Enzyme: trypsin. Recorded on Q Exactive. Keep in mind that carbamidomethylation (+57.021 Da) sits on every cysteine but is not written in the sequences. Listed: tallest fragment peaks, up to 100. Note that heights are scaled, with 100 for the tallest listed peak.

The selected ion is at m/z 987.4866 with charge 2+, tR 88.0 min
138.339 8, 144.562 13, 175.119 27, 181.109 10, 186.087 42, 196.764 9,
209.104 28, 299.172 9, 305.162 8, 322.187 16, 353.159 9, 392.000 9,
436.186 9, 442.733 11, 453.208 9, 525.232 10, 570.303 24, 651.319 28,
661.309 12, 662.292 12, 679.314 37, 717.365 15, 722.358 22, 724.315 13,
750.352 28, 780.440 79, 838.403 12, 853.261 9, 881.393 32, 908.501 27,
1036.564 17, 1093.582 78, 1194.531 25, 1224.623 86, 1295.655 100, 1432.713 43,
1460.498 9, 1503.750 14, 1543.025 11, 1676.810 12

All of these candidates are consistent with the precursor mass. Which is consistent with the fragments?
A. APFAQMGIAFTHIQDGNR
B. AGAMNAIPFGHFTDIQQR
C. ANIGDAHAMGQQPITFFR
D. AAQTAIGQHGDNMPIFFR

Option C, ANIGDAHAMGQQPITFFR.

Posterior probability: 0.99
Fragment matches:
| m/z | ion |
|---|---|
| 175.119 | y1 |
| 181.109 | int. AH-CO |
| 186.087 | b2 |
| 209.104 | int. AH |
| 299.172 | b3 |
| 305.162 | y2-NH3 |
| 322.187 | y2 |
| 453.208 | b5-H2O |
| 525.232 | b6-NH3 |
| 570.303 | y4 |
| 651.319 | a7 |
| 661.309 | b7-H2O |
| 662.292 | b7-NH3 |
| 679.314 | b7 |
| 722.358 | a8 |
| 750.352 | b8 |
| 780.440 | y6 |
| 838.403 | y15++ |
| 881.393 | b9 |
| 908.501 | y7 |
| 1036.564 | y8 |
| 1093.582 | y9 |
| 1194.531 | b12 |
| 1224.623 | y10 |
| 1295.655 | y11 |
| 1432.713 | y12 |
| 1503.750 | y13 |